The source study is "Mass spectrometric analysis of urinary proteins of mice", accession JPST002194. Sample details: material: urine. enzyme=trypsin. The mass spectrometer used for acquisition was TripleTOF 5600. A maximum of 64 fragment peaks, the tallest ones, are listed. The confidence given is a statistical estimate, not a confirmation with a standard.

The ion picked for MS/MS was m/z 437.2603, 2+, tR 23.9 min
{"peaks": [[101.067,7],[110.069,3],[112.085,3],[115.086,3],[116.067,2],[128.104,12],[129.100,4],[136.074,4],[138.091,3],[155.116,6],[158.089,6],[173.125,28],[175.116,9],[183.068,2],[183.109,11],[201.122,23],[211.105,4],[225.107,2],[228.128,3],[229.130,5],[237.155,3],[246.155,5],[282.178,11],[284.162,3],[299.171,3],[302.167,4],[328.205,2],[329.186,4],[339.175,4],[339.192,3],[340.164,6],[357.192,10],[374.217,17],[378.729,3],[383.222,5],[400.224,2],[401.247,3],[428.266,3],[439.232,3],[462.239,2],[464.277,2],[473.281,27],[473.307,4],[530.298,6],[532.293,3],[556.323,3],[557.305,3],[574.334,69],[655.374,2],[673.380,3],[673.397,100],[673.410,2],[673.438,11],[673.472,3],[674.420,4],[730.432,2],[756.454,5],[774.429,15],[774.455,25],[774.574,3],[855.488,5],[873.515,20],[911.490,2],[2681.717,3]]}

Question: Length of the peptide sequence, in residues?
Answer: The peptide is 8 residues long.

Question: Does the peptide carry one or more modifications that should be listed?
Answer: No.

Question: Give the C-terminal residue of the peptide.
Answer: R, arginine.

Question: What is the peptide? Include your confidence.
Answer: VTVTGLQR, firm

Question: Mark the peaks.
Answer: 673.397 (y6) | 574.334 (y5) | 173.125 (a2) | 473.281 (y4) | 774.455 (y7) | 201.122 (b2) | 873.515 (prec) | 282.178 (b3-H2O) | 183.109 (b2-H2O) | 175.116 (y1) | 158.089 (y1-NH3) | 383.222 (b4-H2O) | 401.247 (b4) | 299.171 (internal GLQ) | 557.305 (y5-NH3) | 556.323 (y5-H2O) | 378.729 (y7-H2O^2)

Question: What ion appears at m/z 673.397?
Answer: The annotation at m/z 673.397 is y6, which stands for the last 6 residues (VTGLQR), charge 1+.

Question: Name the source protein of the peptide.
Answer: Triggering receptor expressed on myeloid cells 3 (Trem3, Q9JKE1), residues 95 to 102.

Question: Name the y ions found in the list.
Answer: y1, y4, y5, y6 and y7.

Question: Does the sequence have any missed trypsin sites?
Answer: Missed cleavages: none.